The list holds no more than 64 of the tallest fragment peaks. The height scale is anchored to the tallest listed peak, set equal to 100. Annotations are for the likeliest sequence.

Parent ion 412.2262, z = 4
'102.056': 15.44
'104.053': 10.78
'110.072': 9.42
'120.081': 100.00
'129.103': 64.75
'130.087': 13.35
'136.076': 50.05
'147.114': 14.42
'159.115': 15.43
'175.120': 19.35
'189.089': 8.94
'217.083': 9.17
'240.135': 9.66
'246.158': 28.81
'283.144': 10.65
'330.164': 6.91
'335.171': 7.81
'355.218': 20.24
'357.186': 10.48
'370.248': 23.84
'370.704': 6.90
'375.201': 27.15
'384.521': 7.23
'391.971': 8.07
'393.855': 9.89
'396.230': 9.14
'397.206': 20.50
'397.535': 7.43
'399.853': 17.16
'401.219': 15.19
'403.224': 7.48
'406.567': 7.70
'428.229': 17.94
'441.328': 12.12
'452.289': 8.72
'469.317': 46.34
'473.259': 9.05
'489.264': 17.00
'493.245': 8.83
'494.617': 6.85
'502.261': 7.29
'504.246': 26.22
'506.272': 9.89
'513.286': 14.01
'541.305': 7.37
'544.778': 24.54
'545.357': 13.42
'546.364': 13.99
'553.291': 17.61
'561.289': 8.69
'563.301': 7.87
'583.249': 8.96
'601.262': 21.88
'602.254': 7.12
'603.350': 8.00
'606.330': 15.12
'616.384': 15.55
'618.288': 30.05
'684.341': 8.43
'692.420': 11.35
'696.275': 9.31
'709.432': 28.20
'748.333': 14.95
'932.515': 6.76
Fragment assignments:
- imm. E, 102.056
- imm. H, 110.072
- y1, 175.120
- b3, 357.186
- y3, 401.219
- b4, 428.229
- b8-NH3(2+), 473.259
- y7(2+), 489.264
- b5, 541.305
- y8-NH3(2+), 544.778
- y8(2+), 553.291
- y5, 684.341
Rank 1: AREALQHRPWPER
Assignment confidence: 90%
PTMs: none
Theoretical neutral mass: 1644.8597 Da
Mass error: +9.7 ppm
Cleavages seen: 7 of 12
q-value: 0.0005
Protein match: Demethylmenaquinone methyltransferase (menG, A0A8S0XWG5)
Location: 91-103
Organism: Acididesulfobacillus acetoxydans
Neutral mass: 1644.876 Da
Residues the ladder does not order: A1-E3, H7-R8, P9-W10, P11-E12

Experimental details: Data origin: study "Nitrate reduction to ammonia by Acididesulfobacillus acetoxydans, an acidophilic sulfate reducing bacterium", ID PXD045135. Origin (species): Acididesulfobacillus acetoxydans. Recorded for this sample: strain: DSM 29876; material: cells; medium: anoxic basal medium with glycerol and yeast extract; time: mid-exponential phase; treatment: sulfate as electron acceptor (20 mM sulfate). Proteins were cut into peptides with trypsin. Acquired on Orbitrap Exploris 480 with HCD.